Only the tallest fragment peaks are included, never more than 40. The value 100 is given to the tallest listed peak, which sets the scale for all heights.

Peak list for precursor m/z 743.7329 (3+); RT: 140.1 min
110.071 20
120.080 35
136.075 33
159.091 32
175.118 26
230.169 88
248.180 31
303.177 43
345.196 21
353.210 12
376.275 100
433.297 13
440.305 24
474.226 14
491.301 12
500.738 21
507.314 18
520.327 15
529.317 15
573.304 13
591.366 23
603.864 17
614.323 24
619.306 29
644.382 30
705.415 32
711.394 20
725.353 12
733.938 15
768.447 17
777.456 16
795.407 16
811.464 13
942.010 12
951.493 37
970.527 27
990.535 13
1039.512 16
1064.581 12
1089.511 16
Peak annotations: {"y1": 376.275, "whole tag": 230.169, "b7": 951.493, "Imm-Y": 136.075, "y4": 591.366, "b5": 795.407, "y3": 520.327, "y2": 433.297, "b8": 1064.581}
Rank 1: [TMT6plex]-SDIYSVGITAC[Carbamidomethyl]ELASGK[TMT6plex]
Probability correct: 0.90
Alternatives: none
Mods: a TMT 6/10/11-plex tag on the N-terminus, carbamidomethylation on C11 and a TMT 6/10/11-plex tag on K17
Precursor mass error: +0.2 ppm
Explained intensity: 34%
Backbone bonds with an ion: 7 of 16
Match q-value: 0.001
Protein's organism: Felis catus
Residues the ladder does not order: S1-S5, V6-G7, T9-L13

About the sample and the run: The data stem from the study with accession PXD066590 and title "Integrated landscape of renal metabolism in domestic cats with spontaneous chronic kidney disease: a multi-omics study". The sample was sourced from Felis catus. Conditions of this sample: material: kidney cortex. Enzymatic digestion was performed using trypsin. Acquisition was done on Orbitrap Fusion Lumos.